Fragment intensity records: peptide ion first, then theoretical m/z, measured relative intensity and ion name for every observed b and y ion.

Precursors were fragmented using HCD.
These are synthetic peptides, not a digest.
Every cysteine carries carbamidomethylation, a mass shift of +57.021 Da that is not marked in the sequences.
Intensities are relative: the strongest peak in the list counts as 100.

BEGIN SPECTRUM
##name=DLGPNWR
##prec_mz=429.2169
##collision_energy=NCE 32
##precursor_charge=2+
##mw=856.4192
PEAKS
175.119, 8 <y1>
229.118, 14 <b2>
286.140, 2 <b3>
286.651, 18 <y4^2+>
315.161, 7 <y5^2+>
361.198, 6 <y2>
371.703, 1 <y6^2+>
475.241, 14 <y3>
572.294, 23 <y4>
629.315, 100 <y5>
742.399, 1 <y6>
END SPECTRUM

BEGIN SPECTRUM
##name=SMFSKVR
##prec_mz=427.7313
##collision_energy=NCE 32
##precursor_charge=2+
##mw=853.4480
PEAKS
175.119, 12 <y1>
219.080, 20 <b2>
245.161, 2 <y4^2+>
274.187, 6 <y2>
318.695, 27 <y5^2+>
366.148, 2 <b3>
384.215, 8 <y6^2+>
402.282, 12 <y3>
453.180, 1 <b4>
489.314, 59 <y4>
636.383, 100 <y5>
680.344, 1 <b6>
767.423, 3 <y6>
END SPECTRUM

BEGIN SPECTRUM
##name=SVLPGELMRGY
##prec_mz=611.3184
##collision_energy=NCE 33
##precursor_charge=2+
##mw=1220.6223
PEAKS
182.081, 7 <y1>
187.108, 40 <b2>
300.192, 5 <b3>
395.204, 3 <y3>
461.726, 82 <y8^2+>
518.268, 9 <y9^2+>
526.244, 7 <y4>
639.328, 12 <y5>
768.371, 8 <y6>
825.392, 36 <y7>
922.445, 100 <y8>
1035.529, 9 <y9>
END SPECTRUM

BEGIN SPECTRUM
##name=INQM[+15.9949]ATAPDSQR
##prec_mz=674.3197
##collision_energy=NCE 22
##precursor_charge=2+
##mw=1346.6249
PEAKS
175.119, 4 <y1>
228.134, 8 <b2>
303.178, 2 <y2>
356.193, 14 <b3>
390.210, 8 <y3>
496.727, 1 <y9^2+>
503.228, 16 <b4>
505.237, 2 <y4>
560.756, 66 <y10^2+>
574.265, 17 <b5>
602.289, 100 <y5>
617.778, 27 <y11^2+>
673.326, 43 <y6>
675.313, 13 <b6>
746.350, 30 <b7>
774.374, 33 <y7>
843.403, 1 <b8>
845.411, 22 <y8>
958.430, 2 <b9>
992.447, 15 <y9>
1045.462, 1 <b10>
1120.505, 5 <y10>
1173.521, 2 <b11>
1234.548, 1 <y11>
END SPECTRUM

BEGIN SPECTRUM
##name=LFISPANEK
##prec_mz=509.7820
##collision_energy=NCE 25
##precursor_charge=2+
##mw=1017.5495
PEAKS
147.113, 2 <y1>
261.160, 67 <b2>
276.155, 1 <y2>
279.648, 4 <y5^2+>
323.164, 1 <y6^2+>
374.244, 6 <b3>
379.706, 3 <y7^2+>
390.198, 2 <y3>
453.240, 3 <y8^2+>
461.235, 1 <y4>
461.276, 3 <b4>
558.288, 33 <y5>
645.320, 61 <y6>
758.404, 100 <y7>
905.473, 12 <y8>
END SPECTRUM

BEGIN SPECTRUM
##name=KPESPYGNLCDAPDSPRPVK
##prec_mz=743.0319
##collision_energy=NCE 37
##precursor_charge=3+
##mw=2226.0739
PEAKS
147.113, 9 <y1>
226.155, 8 <b2>
270.145, 2 <b5^2+>
342.214, 7 <y6^2+>
343.234, 8 <y3>
355.198, 7 <b3>
380.187, 3 <b7^2+>
437.209, 5 <b8^2+>
442.230, 10 <b4>
448.253, 26 <y8^2+>
483.772, 6 <y9^2+>
493.751, 5 <b9^2+>
499.335, 3 <y4>
539.282, 5 <b5>
596.388, 24 <y5>
631.280, 6 <b11^2+>
683.420, 73 <y6>
702.346, 11 <b6>
759.367, 18 <b7>
798.447, 26 <y7>
873.410, 42 <b8>
893.433, 3 <y16^2+>
895.500, 100 <y8>
936.949, 2 <y17^2+>
966.537, 29 <y9>
986.494, 19 <b9>
1081.564, 25 <y10>
1146.525, 2 <b10>
1241.594, 17 <y11>
1261.552, 7 <b11>
1332.589, 4 <b12>
END SPECTRUM

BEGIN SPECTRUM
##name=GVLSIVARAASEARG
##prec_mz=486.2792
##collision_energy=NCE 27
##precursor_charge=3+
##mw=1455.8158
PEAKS
157.097, 13 <b2>
270.181, 7 <b3>
357.213, 3 <b4>
398.756, 1 <b8^2+>
409.217, 2 <y8^2+>
432.220, 1 <y4>
444.736, 8 <y9^2+>
494.270, 35 <y10^2+>
513.309, 1 <b11^2+>
519.252, 3 <y5>
550.812, 36 <y11^2+>
590.289, 1 <y6>
594.328, 100 <y12^2+>
650.870, 94 <y13^2+>
661.326, 2 <y7>
END SPECTRUM

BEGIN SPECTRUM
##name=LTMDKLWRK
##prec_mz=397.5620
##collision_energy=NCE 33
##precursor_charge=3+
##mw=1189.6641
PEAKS
147.113, 14 <y1>
215.139, 10 <b2>
301.692, 3 <y4^2+>
303.214, 11 <y2>
365.740, 30 <y5^2+>
423.253, 29 <y6^2+>
488.773, 29 <y7^2+>
489.293, 70 <y3>
539.297, 43 <y8^2+>
589.301, 8 <b5>
602.377, 100 <y4>
730.472, 40 <y5>
845.499, 96 <y6>
976.540, 7 <y7>
END SPECTRUM

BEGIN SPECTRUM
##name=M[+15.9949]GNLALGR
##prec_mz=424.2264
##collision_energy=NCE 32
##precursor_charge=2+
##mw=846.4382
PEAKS
175.119, 25 <y1>
205.064, 46 <b2>
232.140, 42 <y2>
319.107, 24 <b3>
345.224, 61 <y3>
416.262, 100 <y4>
432.191, 6 <b4>
503.228, 3 <b5>
529.346, 71 <y5>
643.389, 36 <y6>
700.410, 39 <y7>
END SPECTRUM

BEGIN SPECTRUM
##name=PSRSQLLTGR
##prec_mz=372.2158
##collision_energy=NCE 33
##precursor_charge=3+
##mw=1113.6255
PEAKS
175.119, 39 <y1>
232.140, 16 <y2>
278.646, 20 <b5^2+>
333.188, 71 <y3>
335.188, 7 <b6^2+>
446.272, 55 <y4>
465.778, 6 <y8^2+>
509.294, 100 <y9^2+>
556.284, 43 <b5>
559.356, 10 <y5>
669.368, 17 <b6>
774.447, 10 <y7>
END SPECTRUM

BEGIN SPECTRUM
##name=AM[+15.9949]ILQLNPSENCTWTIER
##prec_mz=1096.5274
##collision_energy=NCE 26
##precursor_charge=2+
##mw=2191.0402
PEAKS
175.119, 5 <y1>
219.080, 13 <b2>
304.162, 15 <y2>
332.164, 31 <b3>
417.246, 14 <y3>
445.248, 24 <b4>
518.293, 16 <y4>
573.307, 24 <b5>
686.391, 32 <b6>
696.814, 2 <y11^2+>
704.373, 7 <y5>
800.433, 35 <b7>
805.420, 4 <y6>
874.407, 4 <y14^2+>
897.486, 1 <b8>
930.949, 8 <y15^2+>
965.451, 5 <y7>
984.518, 1 <b9>
987.491, 4 <y16^2+>
1079.494, 14 <y8>
1113.561, 3 <b10>
1208.536, 4 <y9>
1227.604, 1 <b11>
1295.568, 6 <y10>
1392.621, 100 <y11>
1488.682, 1 <b13>
1506.664, 38 <y12>
1619.748, 12 <y13>
1674.761, 1 <b14>
1747.807, 5 <y14>
END SPECTRUM

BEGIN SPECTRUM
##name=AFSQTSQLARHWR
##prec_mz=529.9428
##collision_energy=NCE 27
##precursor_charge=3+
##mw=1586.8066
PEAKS
175.119, 13 <y1>
219.113, 15 <b2>
498.257, 4 <y3>
527.289, 3 <y8^2+>
577.812, 35 <y9^2+>
641.842, 26 <y10^2+>
685.358, 100 <y11^2+>
758.892, 6 <y12^2+>
END SPECTRUM

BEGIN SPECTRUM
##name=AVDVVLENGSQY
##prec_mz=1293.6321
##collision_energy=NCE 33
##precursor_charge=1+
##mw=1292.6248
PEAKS
171.113, 8 <b2>
182.081, 1 <y1>
286.140, 68 <b3>
310.140, 8 <y2>
385.208, 100 <b4>
397.172, 4 <y3>
454.193, 1 <y4>
484.277, 37 <b5>
568.236, 4 <y5>
597.361, 10 <b6>
697.279, 2 <y6>
726.403, 5 <b7>
810.363, 2 <y7>
897.468, 5 <b9>
909.431, 1 <y8>
END SPECTRUM